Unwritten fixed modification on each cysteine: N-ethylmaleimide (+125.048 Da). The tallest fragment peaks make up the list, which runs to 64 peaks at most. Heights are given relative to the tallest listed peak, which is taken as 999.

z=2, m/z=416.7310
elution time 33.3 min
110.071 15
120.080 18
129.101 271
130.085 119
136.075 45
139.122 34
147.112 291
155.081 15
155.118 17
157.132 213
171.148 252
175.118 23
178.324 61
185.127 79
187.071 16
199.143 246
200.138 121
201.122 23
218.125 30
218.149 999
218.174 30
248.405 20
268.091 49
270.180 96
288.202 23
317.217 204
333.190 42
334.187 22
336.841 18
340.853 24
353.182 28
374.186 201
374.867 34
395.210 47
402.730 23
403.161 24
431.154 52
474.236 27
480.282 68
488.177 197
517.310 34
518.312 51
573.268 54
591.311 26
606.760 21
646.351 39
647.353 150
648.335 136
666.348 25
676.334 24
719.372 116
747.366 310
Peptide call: LAGE(-18.01)YGLK (90%)
Calculated monoisotopic mass: 831.4491 Da | Precursor mass error: -1.9 ppm | Share of listed intensity explained: 33% | Bond coverage: 7 of 7 | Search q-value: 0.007 | Precursor neutral mass: 831.447 Da
Assignments: 129.101 is y1-H2O; 130.085 is y1-NH3; 136.075 is Imm-Y; 147.112 is y1; 157.132 is a2; 185.127 is b2; 317.217 is y3; 353.182 is b4; 403.161 is AGE(-18.01)Y internal; 480.282 is y4; 573.268 is b6; 591.311 is y5; 648.335 is y6; 719.372 is y7

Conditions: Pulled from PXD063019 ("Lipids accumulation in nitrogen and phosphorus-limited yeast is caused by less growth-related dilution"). Species in the dataset: Yarrowia lipolytica and Rhodotorula toruloides. The sample: strain: IFO0880; material: cells; method: label-free data-dependent acquisition, Orbitrap Fusion Lumos. The proteins had been digested by trypsin. For these spectra the fragmentation method was HCD.